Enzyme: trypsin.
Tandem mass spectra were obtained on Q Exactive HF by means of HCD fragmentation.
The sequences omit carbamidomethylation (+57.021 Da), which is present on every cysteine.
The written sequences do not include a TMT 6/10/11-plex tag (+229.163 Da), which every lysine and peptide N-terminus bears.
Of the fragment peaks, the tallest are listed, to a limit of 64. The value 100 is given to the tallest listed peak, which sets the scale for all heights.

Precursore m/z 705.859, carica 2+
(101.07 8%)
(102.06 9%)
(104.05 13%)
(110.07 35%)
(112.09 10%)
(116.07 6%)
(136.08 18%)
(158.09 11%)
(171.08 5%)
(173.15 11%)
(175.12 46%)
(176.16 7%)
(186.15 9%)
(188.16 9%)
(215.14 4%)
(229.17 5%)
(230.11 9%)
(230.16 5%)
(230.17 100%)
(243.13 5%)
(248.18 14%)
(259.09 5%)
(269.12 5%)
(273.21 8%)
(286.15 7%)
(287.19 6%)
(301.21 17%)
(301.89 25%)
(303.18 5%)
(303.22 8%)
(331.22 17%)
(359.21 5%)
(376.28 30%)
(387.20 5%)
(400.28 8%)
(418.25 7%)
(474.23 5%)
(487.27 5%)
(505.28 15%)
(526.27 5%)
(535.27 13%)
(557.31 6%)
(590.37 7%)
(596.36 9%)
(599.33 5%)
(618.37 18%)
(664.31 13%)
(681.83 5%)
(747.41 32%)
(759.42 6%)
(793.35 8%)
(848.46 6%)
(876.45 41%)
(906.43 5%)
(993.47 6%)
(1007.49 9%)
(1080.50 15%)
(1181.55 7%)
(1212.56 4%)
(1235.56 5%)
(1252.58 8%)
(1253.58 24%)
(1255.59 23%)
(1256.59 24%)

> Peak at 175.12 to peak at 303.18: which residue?
gap=128.06; residue=glutamine (Q); residue mass=128.06

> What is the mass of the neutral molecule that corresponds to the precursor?
Taking the proton mass 1.00728 off the m/z and then multiplying by 2 gives 1409.703 Da.

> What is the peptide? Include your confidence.
1) TSSLEEMTQR	secure

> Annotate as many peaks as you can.
- 175.12: y1 +R
- 303.18: y2 +Q
- 535.27: y4 +MT
- 664.31: y5 +E
- 793.35: y6 +E
- 906.43: y7 +L
- 993.47: y8 +S
- 1080.50: y9 +S
- 331.22: b1 +T
- 418.25: b2 +S
- 505.28: b3 +S
- 618.37: b4 +L
- 747.41: b5 +E
- 876.45: b6 +E
- 1007.49: b7 +M
- 158.09: y1-NH3
- 286.15: y2-NH3
- 387.20: y3-NH3
- 487.27: b3-H2O
- 303.22: a1
- 590.37: a4
- 848.46: a6
- 101.07: imm Q
- 102.06: imm E
- 104.05: imm M
- 112.09: imm R-NH3
- 230.17: cleaved tag

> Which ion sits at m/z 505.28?
Peak m/z 505.28 -> b3: the first 3 residues (TSS), charge 1+.

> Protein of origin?
Microtubule-actin cross-linking factor 1, isoforms 1/2/3/4 (Macf1, Q9QXZ0), residues 4966 to 4975.